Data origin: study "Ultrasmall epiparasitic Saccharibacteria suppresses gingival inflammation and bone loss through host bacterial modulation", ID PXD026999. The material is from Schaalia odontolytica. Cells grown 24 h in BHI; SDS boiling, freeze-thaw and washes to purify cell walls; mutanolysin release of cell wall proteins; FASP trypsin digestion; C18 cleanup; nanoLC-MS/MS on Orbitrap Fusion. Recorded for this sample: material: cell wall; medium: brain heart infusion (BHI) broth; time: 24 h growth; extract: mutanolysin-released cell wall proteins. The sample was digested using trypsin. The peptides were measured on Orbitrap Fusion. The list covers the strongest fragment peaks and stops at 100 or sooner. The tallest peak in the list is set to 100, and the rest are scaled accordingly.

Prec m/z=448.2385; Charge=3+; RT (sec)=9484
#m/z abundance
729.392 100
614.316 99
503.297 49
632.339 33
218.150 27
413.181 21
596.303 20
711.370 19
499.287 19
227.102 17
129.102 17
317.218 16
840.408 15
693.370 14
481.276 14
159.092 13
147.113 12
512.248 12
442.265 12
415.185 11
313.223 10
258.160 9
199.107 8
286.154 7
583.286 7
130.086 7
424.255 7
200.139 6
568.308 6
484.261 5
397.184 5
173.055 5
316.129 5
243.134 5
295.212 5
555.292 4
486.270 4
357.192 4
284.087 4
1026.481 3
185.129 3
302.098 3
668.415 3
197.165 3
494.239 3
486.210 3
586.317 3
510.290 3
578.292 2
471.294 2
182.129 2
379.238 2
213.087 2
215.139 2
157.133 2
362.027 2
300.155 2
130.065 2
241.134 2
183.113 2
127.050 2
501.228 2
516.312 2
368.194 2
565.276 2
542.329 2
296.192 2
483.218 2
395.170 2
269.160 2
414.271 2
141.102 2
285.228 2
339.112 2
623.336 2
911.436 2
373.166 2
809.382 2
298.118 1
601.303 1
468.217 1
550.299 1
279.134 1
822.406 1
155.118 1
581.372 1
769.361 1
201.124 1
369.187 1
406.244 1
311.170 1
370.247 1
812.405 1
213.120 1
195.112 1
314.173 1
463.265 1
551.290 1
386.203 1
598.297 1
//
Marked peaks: 147.113 = y1; 218.150 = y2; 317.218 = y3; 503.297 = y4; 632.339 = y5; 729.392 = y6; 200.139 = b2; 313.223 = b3; 442.265 = b4; 499.287 = b5; 614.316 = b6; 711.370 = b7; 840.408 = b8; 1026.481 = b9; 129.102 = y1-H2O; 130.086 = y1-NH3; 201.124 = y2-NH3; 486.270 = y4-NH3; 182.129 = b2-H2O; 183.113 = b2-NH3; 295.212 = b3-H2O; 424.255 = b4-H2O; 213.120 = b4-NH3(2+); 481.276 = b5-H2O; 596.303 = b6-H2O; 822.406 = b8-H2O; 285.228 = a3; 414.271 = a4; 471.294 = a5; 586.317 = a6; 157.133 = int AL-CO; 173.055 = int GD; 185.129 = int AL; 199.107 = int PE-CO; 213.087 = int DP; 215.139 = int LE-CO; 227.102 = int PE; 243.134 = int LE; 258.160 = int WV-CO; 284.087 = int EGD-H2O; 286.154 = int WV; 298.118 = int EW-H2O; 300.155 = int LEG; 302.098 = int EGD; 314.173 = int ALE; 316.129 = int EW; 357.192 = int WVA; 395.170 = int PEW-H2O; 413.181 = int PEW; 415.185 = int LEGD; 512.248 = int PEWV; 583.286 = int PEWVA; 159.092 = W immonium
Putative peptide: KALEGDPEWVAK
Confidence: very high
Competing matches: -
Monoisotopic mass: 1341.6929 Da | Matched intensity: 86% | From protein: Elongation factor Tu (tuf, A0A0V8RY98) | Position in protein: 178-189 | Precursor neutral mass: 1341.694 Da | Order taken from the database: K1-A2